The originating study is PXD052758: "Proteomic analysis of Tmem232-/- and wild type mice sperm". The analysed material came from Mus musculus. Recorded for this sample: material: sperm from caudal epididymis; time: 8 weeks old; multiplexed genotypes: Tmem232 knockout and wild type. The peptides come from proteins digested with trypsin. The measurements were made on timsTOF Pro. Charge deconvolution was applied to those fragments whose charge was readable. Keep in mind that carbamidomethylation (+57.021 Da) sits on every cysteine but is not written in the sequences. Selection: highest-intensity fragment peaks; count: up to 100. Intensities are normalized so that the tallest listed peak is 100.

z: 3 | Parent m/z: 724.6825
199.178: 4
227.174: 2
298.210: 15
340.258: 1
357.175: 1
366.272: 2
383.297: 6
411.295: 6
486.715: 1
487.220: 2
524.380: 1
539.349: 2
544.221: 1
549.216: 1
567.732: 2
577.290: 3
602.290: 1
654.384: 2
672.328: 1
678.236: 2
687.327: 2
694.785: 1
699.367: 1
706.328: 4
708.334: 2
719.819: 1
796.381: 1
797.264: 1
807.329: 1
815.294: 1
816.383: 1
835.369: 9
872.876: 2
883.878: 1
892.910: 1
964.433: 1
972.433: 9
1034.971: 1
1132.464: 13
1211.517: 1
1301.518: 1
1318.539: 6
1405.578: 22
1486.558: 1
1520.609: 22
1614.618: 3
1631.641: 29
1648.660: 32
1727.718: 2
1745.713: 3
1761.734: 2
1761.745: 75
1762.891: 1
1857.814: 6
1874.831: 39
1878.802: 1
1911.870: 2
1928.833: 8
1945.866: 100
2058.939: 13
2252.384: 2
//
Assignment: LLALLQDSWCHEENCKR
ID confidence: 0.99
Precursor mass error: +0.2 ppm
Matched intensity: 88%
Cleavages seen: 13 of 16
Species: Mus musculus
Measured neutral mass: 2171.026 Da
Annotated peaks: 577.290 is y4, 706.328 is y5, 835.369 is y6, 972.433 is y7, 486.715 is y7^2, 1132.464 is y8, 1318.539 is y9, 1405.578 is y10, 1520.609 is y11, 1648.660 is y12, 1761.745 is y13, 1874.831 is y14, 1945.866 is y15, 2058.939 is y16, 227.174 is b2, 298.210 is b3, 411.295 is b4, 524.380 is b5, 1301.518 is y9-NH3, 694.785 is y10-NH3^2, 1631.641 is y12-NH3, 872.876 is y13-NH3^2, 1857.814 is y14-NH3, 1928.833 is y15-NH3, 964.433 is y15-H2O^2, 199.178 is a2, 357.175 is int(LQD)